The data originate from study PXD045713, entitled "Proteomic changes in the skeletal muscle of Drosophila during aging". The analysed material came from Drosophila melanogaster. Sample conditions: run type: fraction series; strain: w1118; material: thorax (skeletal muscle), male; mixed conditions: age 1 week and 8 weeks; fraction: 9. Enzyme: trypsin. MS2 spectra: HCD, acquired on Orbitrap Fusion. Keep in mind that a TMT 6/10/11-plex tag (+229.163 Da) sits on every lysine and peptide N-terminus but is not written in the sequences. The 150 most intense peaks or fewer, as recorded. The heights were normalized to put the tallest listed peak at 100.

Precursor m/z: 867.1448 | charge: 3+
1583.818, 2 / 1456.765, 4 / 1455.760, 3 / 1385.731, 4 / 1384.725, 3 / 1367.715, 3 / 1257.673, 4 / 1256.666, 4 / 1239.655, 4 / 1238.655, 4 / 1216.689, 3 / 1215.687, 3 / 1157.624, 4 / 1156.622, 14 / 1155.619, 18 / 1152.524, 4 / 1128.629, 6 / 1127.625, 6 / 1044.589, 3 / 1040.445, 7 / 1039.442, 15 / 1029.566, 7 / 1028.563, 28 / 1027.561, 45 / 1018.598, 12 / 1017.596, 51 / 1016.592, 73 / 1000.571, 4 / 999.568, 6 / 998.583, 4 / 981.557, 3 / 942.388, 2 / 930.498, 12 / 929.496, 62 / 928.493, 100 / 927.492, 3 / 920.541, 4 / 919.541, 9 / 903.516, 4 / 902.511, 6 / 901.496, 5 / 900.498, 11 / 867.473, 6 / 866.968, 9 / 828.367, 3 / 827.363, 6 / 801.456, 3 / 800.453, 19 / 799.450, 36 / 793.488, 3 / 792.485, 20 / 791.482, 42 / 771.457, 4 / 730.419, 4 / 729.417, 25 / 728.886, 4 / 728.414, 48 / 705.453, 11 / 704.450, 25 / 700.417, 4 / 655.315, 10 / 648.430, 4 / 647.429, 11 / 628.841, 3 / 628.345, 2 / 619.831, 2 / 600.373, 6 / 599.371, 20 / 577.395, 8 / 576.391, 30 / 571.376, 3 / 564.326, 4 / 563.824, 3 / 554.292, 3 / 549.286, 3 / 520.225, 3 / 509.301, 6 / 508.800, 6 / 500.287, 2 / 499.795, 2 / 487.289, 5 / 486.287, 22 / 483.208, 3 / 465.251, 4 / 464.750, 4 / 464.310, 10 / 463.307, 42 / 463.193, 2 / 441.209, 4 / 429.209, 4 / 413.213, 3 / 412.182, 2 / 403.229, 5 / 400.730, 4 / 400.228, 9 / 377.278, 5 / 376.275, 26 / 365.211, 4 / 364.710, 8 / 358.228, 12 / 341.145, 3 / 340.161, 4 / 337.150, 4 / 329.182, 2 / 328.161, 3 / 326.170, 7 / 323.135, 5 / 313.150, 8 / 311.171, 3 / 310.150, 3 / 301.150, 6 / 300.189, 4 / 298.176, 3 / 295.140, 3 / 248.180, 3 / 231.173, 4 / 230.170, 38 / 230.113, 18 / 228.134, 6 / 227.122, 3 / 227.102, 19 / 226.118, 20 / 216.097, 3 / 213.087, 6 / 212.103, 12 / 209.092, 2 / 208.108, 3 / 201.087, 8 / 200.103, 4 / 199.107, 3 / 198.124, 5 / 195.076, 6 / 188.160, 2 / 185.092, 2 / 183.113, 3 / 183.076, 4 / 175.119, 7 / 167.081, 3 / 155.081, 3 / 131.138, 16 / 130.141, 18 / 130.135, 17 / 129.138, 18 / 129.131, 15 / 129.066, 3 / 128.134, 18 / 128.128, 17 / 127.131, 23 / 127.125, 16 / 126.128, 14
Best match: QQLEAEVQTQAQPQSGALSK
Confidence: 99%
Mods: only the fixed ones; Calculated monoisotopic mass: 2598.4019 Da; Precursor mass error: +4.1 ppm; Matched intensity: 85%; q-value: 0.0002; Neutral mass: 2598.413 Da
Ion assignments:
ion	m/z
reporter	126.128
reporter	127.125
reporter	127.131
reporter	128.128
reporter	128.134
internal-GA	129.066
reporter	129.131
reporter	129.138
reporter	130.135
reporter	130.141
reporter	131.138
internal-EA-H2O	183.076
internal-QP-CO	198.124
internal-QA	200.103
internal-EA	201.087
internal-QT-H2O	212.103
internal-QS	216.097
internal-QP	226.118
internal-QP isotope	227.122
internal-VQ	228.134
internal-QT	230.113
tag ion	230.170
tag ion isotope	231.173
internal-PQS-H2O	295.140
internal-TQA	301.150
internal-VQT-H2O	311.171
internal-PQS	313.150
internal-QAQ	328.161
internal-VQT	329.182
b1	358.228
y1	376.275
y1 isotope	377.278
internal-QTQA	429.209
internal-QPQS	441.209
y2	463.307
y2 isotope	464.310
b2	486.287
b2 isotope	487.289
y8-H2O 2+	499.795
y8-NH3 2+	500.287
y8 2+	508.800
y8 2+ isotope	509.301
internal-PQSGAL	554.292
y9-H2O 2+	563.824
y9-H2O 2+ isotope	564.326
a3	571.376
y3	576.391
y3 isotope	577.395
b3	599.371
b3 isotope	600.373
y4	647.429
y4 isotope	648.430
a4	700.417
y5	704.450
y5 isotope	705.453
b4	728.414
b4 isotope	729.417
b4 2nd isotope	730.419
a5	771.457
y6	791.482
y6 isotope	792.485
y6 2nd isotope	793.488
b5	799.450
b5 isotope	800.453
b5 2nd isotope	801.456
a6	900.498
a6 isotope	901.496
y7-NH3	902.511
y7-NH3 isotope	903.516
y7	919.541
y7 isotope	920.541
y16-H2O 2+	927.492
b6	928.493
b6 isotope	929.496
b6 2nd isotope	930.498
y8-H2O	998.583
y8-NH3	999.568
y8-NH3 isotope	1000.571
y8	1016.592
y8 isotope	1017.596
y8 2nd isotope	1018.598
b7	1027.561
b7 isotope	1028.563
b7 2nd isotope	1029.566
y9-NH3	1127.625
y9-NH3 isotope	1128.629
b8	1155.619
b8 isotope	1156.622
b8 2nd isotope	1157.624
y10	1215.687
y10 isotope	1216.689
b9-H2O	1238.655
b9-H2O isotope	1239.655
b9	1256.666
b9 isotope	1257.673
b10	1384.725
b10 isotope	1385.731
b11	1455.760
b11 isotope	1456.765
b12	1583.818